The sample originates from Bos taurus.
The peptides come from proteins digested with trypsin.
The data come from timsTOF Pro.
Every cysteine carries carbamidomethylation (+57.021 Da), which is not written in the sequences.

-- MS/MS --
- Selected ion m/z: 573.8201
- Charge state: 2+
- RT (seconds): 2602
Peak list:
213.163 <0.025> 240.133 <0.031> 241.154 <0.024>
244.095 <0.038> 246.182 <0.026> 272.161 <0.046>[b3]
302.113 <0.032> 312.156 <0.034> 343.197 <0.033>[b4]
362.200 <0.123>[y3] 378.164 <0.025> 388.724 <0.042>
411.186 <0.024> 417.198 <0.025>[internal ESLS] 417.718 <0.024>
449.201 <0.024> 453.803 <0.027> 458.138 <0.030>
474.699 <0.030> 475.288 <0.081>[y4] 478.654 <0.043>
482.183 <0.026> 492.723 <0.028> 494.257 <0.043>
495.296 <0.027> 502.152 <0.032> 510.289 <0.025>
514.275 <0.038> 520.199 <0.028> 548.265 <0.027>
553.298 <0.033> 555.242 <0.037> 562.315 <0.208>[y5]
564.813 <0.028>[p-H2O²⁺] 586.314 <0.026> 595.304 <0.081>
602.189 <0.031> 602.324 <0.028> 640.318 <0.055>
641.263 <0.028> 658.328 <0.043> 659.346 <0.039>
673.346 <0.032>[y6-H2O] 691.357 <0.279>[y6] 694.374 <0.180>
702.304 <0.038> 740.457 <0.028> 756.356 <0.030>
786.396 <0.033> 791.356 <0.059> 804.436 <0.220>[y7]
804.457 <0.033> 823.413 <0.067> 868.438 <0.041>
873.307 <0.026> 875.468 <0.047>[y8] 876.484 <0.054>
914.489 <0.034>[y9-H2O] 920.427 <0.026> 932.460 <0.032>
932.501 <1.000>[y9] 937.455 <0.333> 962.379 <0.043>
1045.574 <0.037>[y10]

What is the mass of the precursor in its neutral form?
A neutral mass of 1145.626 Da follows from (m/z − 1.00728) × 2.

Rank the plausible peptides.
TLGALESLSQK (confidence 0.99)